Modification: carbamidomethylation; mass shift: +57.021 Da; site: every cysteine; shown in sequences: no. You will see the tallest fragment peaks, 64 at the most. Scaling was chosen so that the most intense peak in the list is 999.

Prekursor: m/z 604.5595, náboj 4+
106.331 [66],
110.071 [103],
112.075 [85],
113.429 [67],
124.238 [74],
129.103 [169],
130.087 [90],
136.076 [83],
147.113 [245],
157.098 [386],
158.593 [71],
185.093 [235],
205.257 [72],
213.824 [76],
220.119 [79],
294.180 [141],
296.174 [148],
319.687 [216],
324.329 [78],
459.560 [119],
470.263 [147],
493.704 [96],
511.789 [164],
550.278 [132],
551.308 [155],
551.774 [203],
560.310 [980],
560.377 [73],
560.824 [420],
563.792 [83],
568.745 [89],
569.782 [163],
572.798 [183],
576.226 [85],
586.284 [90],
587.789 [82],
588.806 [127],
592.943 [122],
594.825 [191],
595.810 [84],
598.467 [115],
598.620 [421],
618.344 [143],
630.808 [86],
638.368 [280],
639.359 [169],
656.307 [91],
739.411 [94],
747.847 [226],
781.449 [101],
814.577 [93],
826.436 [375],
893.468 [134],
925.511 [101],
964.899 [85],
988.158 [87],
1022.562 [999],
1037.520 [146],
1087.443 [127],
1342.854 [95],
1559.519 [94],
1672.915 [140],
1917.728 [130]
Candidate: (ac)-PRPPQSSTGSTASPPVSTPVTGHK (0.90)
PTMs: acetylation on the N-terminus; Calculated mass: 2414.2190 Da; Mass error: -4.2 ppm; Matched intensity: 54%; Order taken from the database: P1-R2, P3-Q5, S6-T8, G9-S10, A12-S13, P19-H23
Identified fragments: [(1022.56, "y10"), (560.31, "y11^2"), (157.10, "int(SP-28)"), (826.44, "y8"), (638.37, "y6"), (147.11, "y1"), (185.09, "int(SP)"), (319.69, "y6^2"), (594.83, "y12-18^2"), (639.36, "y13^2"), (129.10, "y1-18"), (511.79, "y10^2"), (569.78, "b11^2"), (551.31, "y11-18^2"), (296.17, "b2"), (1037.52, "b10"), (618.34, "b5"), (893.47, "b8"), (110.07, "imm H"), (925.51, "y9"), (739.41, "y7"), (130.09, "y1-17"), (112.08, "a1")]

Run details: This one is from Homo sapiens. Peptides were generated by digestion with trypsin. Fragment ions were generated by HCD.